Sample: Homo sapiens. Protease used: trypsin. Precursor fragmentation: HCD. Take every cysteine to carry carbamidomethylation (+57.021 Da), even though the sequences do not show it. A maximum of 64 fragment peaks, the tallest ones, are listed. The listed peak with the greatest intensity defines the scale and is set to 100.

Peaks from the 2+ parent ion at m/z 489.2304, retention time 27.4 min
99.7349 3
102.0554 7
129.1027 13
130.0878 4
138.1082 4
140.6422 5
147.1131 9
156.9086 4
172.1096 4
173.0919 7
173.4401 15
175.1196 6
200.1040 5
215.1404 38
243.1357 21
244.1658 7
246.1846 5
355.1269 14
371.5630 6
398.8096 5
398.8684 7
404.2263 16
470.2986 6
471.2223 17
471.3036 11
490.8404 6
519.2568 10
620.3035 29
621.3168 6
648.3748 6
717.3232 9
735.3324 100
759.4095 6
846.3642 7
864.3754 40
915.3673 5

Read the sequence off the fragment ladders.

The precursor is at m/z 489.2304, its charge is 2+, and its neutral mass is 976.446 Da.

y series, read from the C-terminus, starting from water plus a proton (19.018):
y1 175.1196: +156.1018 = R
y3 404.2263: +229.1067 = tentatively Q + T, order unknown
y4 519.2568: +115.0305 = D
y5 620.3035: +101.0467 = T
y6 735.3324: +115.0289 = D
y7 864.3754: +129.0430 = E
Whole peptide (MH+) minus the last y ion: 113.08 = L/I

So far the sequence reads LEDTD[gap 229.1067]R, with masses in place of the unread parts. Each L may be isoleucine.

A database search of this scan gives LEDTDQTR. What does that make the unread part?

229.1067 Da is QT, whose residues add up to 229.106.
Its calculated mass is 976.446 Da, and the precursor gives 976.446.

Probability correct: 99%
Assignments:
735.3324 y6
864.3754 y7
215.1404 a2
620.3035 y5
243.1357 b2
404.2263 y3
519.2568 y4
717.3232 y6-H2O
102.0554 immonium E
846.3642 y7-H2O
175.1196 y1